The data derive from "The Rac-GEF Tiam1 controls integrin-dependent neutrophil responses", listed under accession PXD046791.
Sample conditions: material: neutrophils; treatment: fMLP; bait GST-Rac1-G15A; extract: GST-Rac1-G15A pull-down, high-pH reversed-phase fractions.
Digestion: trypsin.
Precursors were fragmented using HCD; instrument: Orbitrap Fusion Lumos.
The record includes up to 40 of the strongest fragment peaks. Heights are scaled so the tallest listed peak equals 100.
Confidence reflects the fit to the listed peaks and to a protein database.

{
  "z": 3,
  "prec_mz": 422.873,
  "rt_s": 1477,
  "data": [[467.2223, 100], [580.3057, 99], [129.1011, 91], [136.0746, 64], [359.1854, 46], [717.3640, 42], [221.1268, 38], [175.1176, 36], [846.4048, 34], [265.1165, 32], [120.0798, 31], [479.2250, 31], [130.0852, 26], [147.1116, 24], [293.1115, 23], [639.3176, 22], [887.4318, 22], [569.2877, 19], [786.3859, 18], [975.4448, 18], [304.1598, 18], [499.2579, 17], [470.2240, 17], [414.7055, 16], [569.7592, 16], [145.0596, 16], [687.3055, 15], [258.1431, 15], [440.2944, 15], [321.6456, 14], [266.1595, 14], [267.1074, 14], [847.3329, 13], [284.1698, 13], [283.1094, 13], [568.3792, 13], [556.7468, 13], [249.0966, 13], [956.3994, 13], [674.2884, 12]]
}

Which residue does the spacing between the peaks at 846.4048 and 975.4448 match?
Subtraction gives 129.0400, which matches the residue mass of glutamate (E) (129.0426).

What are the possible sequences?
KYEEHLYER [secure]

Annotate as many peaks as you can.
m/z 136.0746: Imm-Y
m/z 175.1176: y(1)
m/z 249.0966: int. EH-H2O
m/z 265.1165: int. YE-CO
m/z 267.1074: int. EH
m/z 293.1115: int. YE
m/z 304.1598: y(2)
m/z 359.1854: y(5)++
m/z 414.7055: y(6)-H2O++
m/z 467.2223: y(3)
m/z 479.2250: y(7)-H2O++
m/z 569.7592: y(8)++
m/z 580.3057: y(4)
m/z 687.3055: b(5)
m/z 717.3640: y(5)
m/z 846.4048: y(6)
m/z 975.4448: y(7)

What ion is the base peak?
Peak at m/z 467.2223, assigned y(3): the last 3 residues (YER), charge 1+.

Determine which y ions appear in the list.
y1, y2, y3, y4, y5, y6, y7 and y8.

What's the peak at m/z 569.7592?
The signal at m/z 569.7592 corresponds to y(8)++, namely the last 8 residues (YEEHLYER), charge 2+.

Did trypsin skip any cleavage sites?
Cleavage was missed after K1, for a total of 1.